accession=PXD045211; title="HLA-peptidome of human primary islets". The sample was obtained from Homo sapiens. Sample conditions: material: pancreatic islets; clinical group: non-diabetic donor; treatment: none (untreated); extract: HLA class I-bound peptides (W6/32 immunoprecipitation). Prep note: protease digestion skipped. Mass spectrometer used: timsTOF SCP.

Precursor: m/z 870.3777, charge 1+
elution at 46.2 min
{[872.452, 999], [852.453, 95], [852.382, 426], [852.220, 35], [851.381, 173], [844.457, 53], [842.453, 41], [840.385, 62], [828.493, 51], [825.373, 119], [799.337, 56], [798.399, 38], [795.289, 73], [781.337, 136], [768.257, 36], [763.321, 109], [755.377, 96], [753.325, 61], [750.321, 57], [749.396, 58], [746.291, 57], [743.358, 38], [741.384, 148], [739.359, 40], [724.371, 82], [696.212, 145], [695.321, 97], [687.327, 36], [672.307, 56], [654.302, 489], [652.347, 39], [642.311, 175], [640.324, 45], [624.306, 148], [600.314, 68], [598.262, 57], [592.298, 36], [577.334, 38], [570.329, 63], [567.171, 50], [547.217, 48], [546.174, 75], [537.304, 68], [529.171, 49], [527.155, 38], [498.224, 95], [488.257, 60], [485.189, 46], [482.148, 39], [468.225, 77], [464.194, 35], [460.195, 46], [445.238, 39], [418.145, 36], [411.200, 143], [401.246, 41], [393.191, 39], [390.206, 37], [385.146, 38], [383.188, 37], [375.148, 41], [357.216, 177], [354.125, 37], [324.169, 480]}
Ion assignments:
324.169	y3+
393.191	y4-H2O+
411.200	y4+
460.195	b4+
468.225	y5+
547.217	b5+
654.302	y6+
763.321	b7-H2O+
781.337	b7+
852.382	prec-H2O+
Likeliest peptide: SEWGSPHA
Reliability: 0.99
Competing matches: none close
Molecular formula: C38H51N11O13
Theoretical neutral mass: 869.3668 Da
Matched intensity: 31%
Bond coverage: 5 of 7
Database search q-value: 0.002
Protein's organism: Homo sapiens